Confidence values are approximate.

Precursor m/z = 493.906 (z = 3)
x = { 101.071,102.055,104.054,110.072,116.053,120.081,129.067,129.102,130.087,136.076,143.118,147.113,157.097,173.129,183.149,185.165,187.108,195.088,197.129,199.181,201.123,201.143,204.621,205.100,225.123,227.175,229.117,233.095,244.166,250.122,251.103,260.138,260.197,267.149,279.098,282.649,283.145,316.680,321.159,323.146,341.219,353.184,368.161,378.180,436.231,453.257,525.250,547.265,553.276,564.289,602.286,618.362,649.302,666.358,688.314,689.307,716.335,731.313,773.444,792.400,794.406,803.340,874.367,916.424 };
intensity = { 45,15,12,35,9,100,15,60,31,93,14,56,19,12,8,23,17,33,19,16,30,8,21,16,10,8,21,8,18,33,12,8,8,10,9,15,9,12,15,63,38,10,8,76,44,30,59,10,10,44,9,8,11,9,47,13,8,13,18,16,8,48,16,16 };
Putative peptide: GHQLQLDYFGACK, 99%
Formula: C66H98N18O19S; Theoretical neutral mass: 1478.6976 Da; Matched intensity: 68%; Cleavages seen: 11 of 12; Stretches of unproven order: G1-H2
Peak labels: 147.113 -> y1 | 250.122 -> y2 | 321.159 -> y3 | 378.180 -> y4 | 525.250 -> y5 | 688.314 -> y6 | 803.340 -> y7 | 916.424 -> y8 | 195.088 -> b2 | 323.146 -> b3 | 436.231 -> b4 | 564.289 -> b5 | 282.649 -> b5++ | 792.400 -> b7 | 129.102 -> y1-H2O | 130.087 -> y1-NH3 | 233.095 -> y2-NH3 | 547.265 -> b5-NH3 | 129.067 -> internal GA | 201.123 -> internal LD-CO | 229.117 -> internal LD | 251.103 -> internal DY-CO | 279.098 -> internal DY | 368.161 -> internal YFG | 101.071 -> Imm-Q | 110.072 -> Imm-H | 120.081 -> Imm-F | 136.076 -> Imm-Y

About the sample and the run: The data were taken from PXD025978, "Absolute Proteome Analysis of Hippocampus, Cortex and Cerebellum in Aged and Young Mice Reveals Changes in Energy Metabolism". Sampled organism(s): Mus musculus. Experimental condition: strain: C57BL/10J; extract: SDS lysate, MED FASP LysC and trypsin digest. Digestion was done with trypsin. Fragmentation was carried out by HCD, with Q Exactive HF as the instrument.